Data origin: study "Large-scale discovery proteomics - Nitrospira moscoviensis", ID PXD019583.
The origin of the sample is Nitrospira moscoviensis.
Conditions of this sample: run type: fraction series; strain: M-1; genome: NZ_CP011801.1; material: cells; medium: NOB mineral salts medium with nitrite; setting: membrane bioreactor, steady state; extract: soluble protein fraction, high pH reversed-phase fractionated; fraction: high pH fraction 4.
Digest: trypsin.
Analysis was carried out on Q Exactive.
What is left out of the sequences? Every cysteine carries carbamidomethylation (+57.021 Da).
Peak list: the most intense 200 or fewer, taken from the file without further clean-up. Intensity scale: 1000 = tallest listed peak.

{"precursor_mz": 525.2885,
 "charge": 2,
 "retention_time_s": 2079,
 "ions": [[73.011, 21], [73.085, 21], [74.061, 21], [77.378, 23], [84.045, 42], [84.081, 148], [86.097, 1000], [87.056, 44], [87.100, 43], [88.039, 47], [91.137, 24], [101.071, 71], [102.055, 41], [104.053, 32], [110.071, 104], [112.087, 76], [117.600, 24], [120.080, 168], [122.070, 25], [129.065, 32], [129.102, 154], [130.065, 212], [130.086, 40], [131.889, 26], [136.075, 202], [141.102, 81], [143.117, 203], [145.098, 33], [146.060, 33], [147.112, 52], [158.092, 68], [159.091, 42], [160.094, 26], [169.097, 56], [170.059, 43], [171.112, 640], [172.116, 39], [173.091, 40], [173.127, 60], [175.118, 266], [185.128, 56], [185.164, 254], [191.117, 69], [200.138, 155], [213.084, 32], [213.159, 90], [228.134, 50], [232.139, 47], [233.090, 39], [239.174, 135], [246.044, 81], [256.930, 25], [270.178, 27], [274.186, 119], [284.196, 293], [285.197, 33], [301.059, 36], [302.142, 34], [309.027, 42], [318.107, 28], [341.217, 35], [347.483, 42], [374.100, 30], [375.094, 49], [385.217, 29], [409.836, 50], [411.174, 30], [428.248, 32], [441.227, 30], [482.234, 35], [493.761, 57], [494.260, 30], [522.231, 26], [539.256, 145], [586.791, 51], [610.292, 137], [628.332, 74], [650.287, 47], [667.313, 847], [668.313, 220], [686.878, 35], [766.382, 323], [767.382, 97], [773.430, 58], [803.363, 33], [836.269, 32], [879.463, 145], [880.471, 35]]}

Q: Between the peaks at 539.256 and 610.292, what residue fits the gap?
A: The two peaks differ by 71.036; this matches alanine (A), residue mass 71.037.

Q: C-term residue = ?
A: Arginine (R)

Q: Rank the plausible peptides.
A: VALVGAGYSGR
Est. probability: 99%

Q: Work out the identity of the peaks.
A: 86.10 (Imm-L/I); 87.10 (Imm-L/I isotope); 101.07 (int. GA-CO); 112.09 (Imm-R-NH3); 129.07 (int. GA); 136.08 (Imm-Y); 143.12 (a2); 158.09 (y1-NH3); 171.11 (b2); 172.12 (b2 isotope); 175.12 (y1); 185.13 (int. AL); 185.16 (int. LV-CO); 213.16 (int. LV); 228.13 (int. VGA); 232.14 (y2); 270.18 (int. LVG); 284.20 (b3); 285.20 (b3 isotope); 302.14 (y3-NH3); 341.22 (int. ALVG); 482.23 (y4); 522.23 (y5-NH3); 539.26 (y5); 610.29 (y6); 650.29 (y7-NH3); 667.31 (y7); 668.31 (y7 isotope); 766.38 (y8); 767.38 (y8 isotope); 879.46 (y9); 880.47 (y9 isotope)